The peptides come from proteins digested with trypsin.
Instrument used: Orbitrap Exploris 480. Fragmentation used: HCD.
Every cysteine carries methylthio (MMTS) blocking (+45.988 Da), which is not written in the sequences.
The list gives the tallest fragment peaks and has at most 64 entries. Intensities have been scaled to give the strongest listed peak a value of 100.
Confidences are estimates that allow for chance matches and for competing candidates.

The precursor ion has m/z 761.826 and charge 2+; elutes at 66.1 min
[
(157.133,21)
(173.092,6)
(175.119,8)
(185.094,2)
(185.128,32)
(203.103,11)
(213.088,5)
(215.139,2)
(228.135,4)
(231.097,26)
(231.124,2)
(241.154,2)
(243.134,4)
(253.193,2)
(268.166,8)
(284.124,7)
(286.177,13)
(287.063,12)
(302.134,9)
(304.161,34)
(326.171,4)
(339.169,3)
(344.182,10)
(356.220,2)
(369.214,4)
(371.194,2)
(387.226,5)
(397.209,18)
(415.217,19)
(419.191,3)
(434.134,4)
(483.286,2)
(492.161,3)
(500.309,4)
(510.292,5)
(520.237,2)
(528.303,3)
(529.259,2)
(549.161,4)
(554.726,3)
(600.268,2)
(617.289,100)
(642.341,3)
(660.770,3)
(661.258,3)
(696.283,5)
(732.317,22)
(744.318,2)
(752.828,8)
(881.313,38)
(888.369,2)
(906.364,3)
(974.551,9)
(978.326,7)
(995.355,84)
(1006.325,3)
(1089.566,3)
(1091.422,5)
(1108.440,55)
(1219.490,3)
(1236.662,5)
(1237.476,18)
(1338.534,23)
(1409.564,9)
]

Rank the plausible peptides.
* IATELNCDPTDER [90%]

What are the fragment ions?
617.289 (y5), 995.355 (y8), 1108.440 (y9), 881.313 (y7), 304.161 (y2), 185.128 (b2), 231.097 (int. TE), 1338.534 (y11), 732.317 (y6), 157.133 (a2), 415.217 (b4), 397.209 (b4-18), 1237.476 (y10), 286.177 (b3), 203.103 (int. TE-28), 344.182 (int. TEL), 1409.564 (y12), 302.134 (int. ATE), 752.828 (prec-18(2+)), 175.119 (y1), 268.166 (b3-18), 978.326 (y8-17), 284.124 (int. ATE-18), 173.092 (int. AT), 1091.422 (y9-17), 213.088 (int. DP), 696.283 (y12-18(2+)), 510.292 (b5-18), 387.226 (a4), 500.309 (a5), 326.171 (int. TEL-18), 243.134 (int. EL), 228.135 (int. LN), 660.770 (y11-18(2+)), 554.726 (y9(2+)), 661.258 (y11-17(2+)), 528.303 (b5), 1219.490 (b11), 642.341 (b6), 419.191 (y3), 492.161 (int. LNCD), 906.364 (b8), 520.237 (y4), 600.268 (y5-17), 215.139 (int. EL-28), 888.369 (b8-18)

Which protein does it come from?
Kynureninase (Kynu, P70712), residues 16 to 28.